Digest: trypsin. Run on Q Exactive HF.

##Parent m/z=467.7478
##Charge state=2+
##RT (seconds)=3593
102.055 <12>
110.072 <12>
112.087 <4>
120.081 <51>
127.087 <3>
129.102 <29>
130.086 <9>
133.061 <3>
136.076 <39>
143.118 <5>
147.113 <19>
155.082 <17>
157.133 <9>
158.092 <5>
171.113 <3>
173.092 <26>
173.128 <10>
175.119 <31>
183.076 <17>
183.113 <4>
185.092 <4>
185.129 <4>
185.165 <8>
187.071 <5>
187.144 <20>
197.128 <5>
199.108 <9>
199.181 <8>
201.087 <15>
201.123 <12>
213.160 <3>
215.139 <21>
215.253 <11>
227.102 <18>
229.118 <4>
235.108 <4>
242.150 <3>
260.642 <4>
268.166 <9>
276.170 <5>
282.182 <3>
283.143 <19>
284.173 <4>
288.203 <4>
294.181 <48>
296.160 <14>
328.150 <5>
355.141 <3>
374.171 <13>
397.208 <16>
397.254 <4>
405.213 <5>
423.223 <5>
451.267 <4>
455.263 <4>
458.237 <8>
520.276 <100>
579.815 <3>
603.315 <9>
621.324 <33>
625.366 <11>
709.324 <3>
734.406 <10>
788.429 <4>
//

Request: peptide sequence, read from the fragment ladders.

Taking the precursor at m/z 467.7478 with its charge of 2+, we get a neutral mass of 933.481 Da.

The y ions, taken from the C-terminus, build up from water plus a proton (19.018):
y1 147.113: +128.095 = K
y2 294.181: +147.068 = F
y3 423.223: +129.042 = E
y4 520.276: +97.053 = P
y5 621.324: +101.048 = T
y6 734.406: +113.082 = L/I
What is left from the last y ion to MH+: 200.08 = possibly A + E (order not shown)

These steps get as far as [gap 200.08]LTPEFK, leaving the gaps open. L stands for leucine or isoleucine, which have the same mass.

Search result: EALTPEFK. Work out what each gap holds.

200.08 = EA (calculated 200.080)
Total: 933.481 Da calculated, 933.481 Da from the precursor.

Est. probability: 0.99
Explained peaks: 102.06 a1, 120.08 immonium F, 129.10 y1-H2O, 130.09 y1-NH3, 147.11 y1, 157.13 int AL-CO, 171.11 int TP-CO, 173.09 a2, 183.08 b2-H2O, 185.13 int AL, 187.14 int LT-CO, 197.13 int LT-H2O, 199.11 int TP, 201.09 b2, 215.14 int LT, 227.10 int PE, 260.64 y4^2, 276.17 y2-H2O, 294.18 y2, 296.16 b3-H2O, 328.15 int TPE, 374.17 int PEF, 397.21 b4-H2O, 405.21 y3-H2O, 423.22 y3, 520.28 y4, 603.32 y5-H2O, 621.32 y5, 734.41 y6